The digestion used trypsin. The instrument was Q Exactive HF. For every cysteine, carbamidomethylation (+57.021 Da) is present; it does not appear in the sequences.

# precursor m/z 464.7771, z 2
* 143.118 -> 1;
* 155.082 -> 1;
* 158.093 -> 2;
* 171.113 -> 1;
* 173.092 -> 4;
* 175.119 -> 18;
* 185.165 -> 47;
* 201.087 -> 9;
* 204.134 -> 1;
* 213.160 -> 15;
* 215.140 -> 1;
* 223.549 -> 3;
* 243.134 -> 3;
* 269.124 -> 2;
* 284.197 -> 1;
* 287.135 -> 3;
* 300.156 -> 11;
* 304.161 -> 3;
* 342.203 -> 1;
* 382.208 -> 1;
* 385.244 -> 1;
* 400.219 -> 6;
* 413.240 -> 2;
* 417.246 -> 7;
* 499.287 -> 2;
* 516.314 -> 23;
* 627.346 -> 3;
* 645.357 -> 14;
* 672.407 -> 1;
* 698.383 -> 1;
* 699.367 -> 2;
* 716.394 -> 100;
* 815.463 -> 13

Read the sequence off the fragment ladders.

A precursor at m/z 464.7771 with charge 2+ means a neutral mass of 927.540 Da.

y ladder, read from the C-terminal end, beginning with water plus a proton (19.018):
y1 175.119: +156.101 = R
y2 304.161: +129.042 = E
y3 417.246: +113.085 = L/I
y4 516.314: +99.068 = V
y5 645.357: +129.043 = E
y6 716.394: +71.037 = A
y7 815.463: +99.069 = V
From the end of the y ladder to the whole peptide (MH+): 113.08 = L/I

b ladder from the N-terminus, baseline proton = 1.007:
b2 213.160: +212.153 = a gap that may be L/I + V (this step gives no order)
b3 284.197: +71.037 = A
b4 413.240: +129.043 = E

matched_peptide = LVAEVLER; calculated_mass = 927.539 Da. Note that the steps do not separate L from I.

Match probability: 0.99
Peaks accounted for:
y6: 716.39
a2: 185.17
y4: 516.31
y1: 175.12
b2: 213.16
y5: 645.36
y7: 815.46
int. VAE: 300.16
int. AE: 201.09
y3: 417.25
y3-NH3: 400.22
int. AE-CO: 173.09
y2-NH3: 287.14
y5-H2O: 627.35
int. LE: 243.13
y2: 304.16
y6-NH3: 699.37
b4: 413.24
y1-NH3: 158.09
y4-NH3: 499.29
b3: 284.20
int. LE-CO: 215.14
int. VA: 171.11
y6-H2O: 698.38
int. EVL: 342.20
int. VA-CO: 143.12
a4: 385.24